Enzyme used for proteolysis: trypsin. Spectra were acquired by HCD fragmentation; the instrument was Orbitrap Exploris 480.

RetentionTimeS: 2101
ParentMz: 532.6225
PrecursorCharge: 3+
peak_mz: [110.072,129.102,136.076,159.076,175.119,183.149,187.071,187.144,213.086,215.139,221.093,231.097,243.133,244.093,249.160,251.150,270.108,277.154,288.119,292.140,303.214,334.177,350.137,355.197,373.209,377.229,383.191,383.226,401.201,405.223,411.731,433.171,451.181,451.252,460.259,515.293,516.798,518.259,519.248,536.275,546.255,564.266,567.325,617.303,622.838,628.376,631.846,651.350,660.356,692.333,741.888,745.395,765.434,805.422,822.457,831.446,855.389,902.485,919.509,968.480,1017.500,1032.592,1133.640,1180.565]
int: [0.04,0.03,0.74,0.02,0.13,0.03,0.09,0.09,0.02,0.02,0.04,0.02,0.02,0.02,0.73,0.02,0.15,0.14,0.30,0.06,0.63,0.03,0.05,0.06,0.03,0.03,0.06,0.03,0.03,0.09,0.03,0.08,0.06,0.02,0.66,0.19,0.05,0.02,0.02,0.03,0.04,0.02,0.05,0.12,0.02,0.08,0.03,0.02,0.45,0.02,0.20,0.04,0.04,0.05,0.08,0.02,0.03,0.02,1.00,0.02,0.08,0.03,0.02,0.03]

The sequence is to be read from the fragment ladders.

The precursor ion at m/z 532.6225 carries charge 3+, so its neutral mass is 1594.846 Da.

With water plus a proton (19.018) as the starting point, the y ladder from the C-terminus reads:
y1 175.119: +156.101 = R
y2 303.214: +128.095 = K
y4 515.293: +212.079 = a gap that could be D + P
y5 628.376: +113.083 = L/I
y6 765.434: +137.058 = H
y7 822.457: +57.023 = G
y8 919.509: +97.052 = P
y9 1032.592: +113.083 = L/I
y10 1133.640: +101.048 = T
Gap between the last y ion and the whole peptide (MH+): 462.21 = a gap of unknown composition

The b ions, taken from the N-terminus, build up from a proton (1.007):
b2 277.154: +276.147 = a gap that could be L/I + Y
b3 334.177: +57.023 = G
b5 564.266: +230.089 = a gap that could be E + T, or M + V
b ion 968.480: +404.214 = a gap of unknown composition

Given the precursor mass, the b ion at 334.177 and the y ion at 1133.640 break bonds that are 129.04 apart: E

The steps fix <gap 276.147>GETLPGHL<gap 212.079>KR, where a mass stands for residues that they leave open. Read L as L or I.

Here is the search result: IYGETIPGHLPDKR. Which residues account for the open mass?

Gap 276.147 -> IY (276.147)
Gap 212.079 -> PD (212.080)
Calculated mass 1594.847 Da; observed 1594.846 Da.

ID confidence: 0.99
Assignments: 175.119 is y1+, 303.214 is y2+, 515.293 is y4+, 628.376 is y5+, 765.434 is y6+, 822.457 is y7+, 411.731 is y7++, 919.509 is y8+, 460.259 is y8++, 1032.592 is y9+, 516.798 is y9++, 1133.640 is y10+, 567.325 is y10++, 631.846 is y11++, 660.356 is y12++, 741.888 is y13++, 277.154 is b2+, 334.177 is b3+, 564.266 is b5+, 968.480 is b9+, 902.485 is y8-NH3+, 451.252 is y8-H2O++, 622.838 is y11-H2O++, 651.350 is y12-H2O++, 546.255 is b5-H2O+, 249.160 is a2+, 159.076 is GE-CO internal, 187.071 is GE internal, 187.144 is TI-CO internal, 213.086 is PD internal, 215.139 is TI internal, 221.093 is YG internal, 231.097 is ET internal, 251.150 is HL internal, 270.108 is GET-H2O internal, 288.119 is GET internal, 292.140 is PGH internal, 350.137 is YGE internal, 401.201 is GETI internal, 405.223 is IPGH internal, 451.181 is YGET internal, 617.303 is PGHLPD internal, 110.072 is immonium H, 136.076 is immonium Y